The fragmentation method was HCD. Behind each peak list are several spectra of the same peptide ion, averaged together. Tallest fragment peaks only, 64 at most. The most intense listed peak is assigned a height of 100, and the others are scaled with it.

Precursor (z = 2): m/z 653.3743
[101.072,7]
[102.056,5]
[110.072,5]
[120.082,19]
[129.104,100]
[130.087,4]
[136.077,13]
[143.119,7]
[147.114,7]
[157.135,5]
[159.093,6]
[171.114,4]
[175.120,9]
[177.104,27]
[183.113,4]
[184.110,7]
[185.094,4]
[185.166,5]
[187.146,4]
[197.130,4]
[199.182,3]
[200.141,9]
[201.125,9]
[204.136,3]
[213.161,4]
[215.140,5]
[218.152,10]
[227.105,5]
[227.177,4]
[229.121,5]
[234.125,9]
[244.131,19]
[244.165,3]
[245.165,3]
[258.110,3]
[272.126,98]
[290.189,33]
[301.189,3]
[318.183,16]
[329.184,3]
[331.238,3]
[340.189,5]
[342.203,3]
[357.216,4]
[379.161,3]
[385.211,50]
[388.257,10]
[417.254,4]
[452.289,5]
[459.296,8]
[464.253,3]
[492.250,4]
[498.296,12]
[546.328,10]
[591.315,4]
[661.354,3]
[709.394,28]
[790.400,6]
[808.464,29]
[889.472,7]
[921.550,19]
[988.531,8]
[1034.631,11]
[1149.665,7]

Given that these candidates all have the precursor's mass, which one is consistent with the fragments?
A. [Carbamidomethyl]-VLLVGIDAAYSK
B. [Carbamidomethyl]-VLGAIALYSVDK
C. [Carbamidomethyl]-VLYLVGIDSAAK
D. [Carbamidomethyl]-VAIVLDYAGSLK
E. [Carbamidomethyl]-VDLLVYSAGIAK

E. For the b and y ions, the match counts are 2 for A, 2 for B, 5 for C, 2 for D and 14 for E.

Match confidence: 0.98
Explained peaks:
147.11 y1
218.15 y2
331.24 y3
388.26 y4
459.30 y5
546.33 y6
709.39 y7
808.46 y8
921.55 y9
1034.63 y10
1149.67 y11
272.13 b2
385.21 b3
498.30 b4
130.09 y1-NH3
200.14 y2-H2O
201.13 y2-NH3
129.10 a1
244.13 a2
357.22 a3
143.12 int GI-CO
171.11 int GI
185.17 int LV-CO
199.18 int LL-CO
213.16 int LV
227.18 int LL
229.12 int DL
329.18 int SAGI
342.20 int DLL
379.16 int YSAG
136.08 immonium Y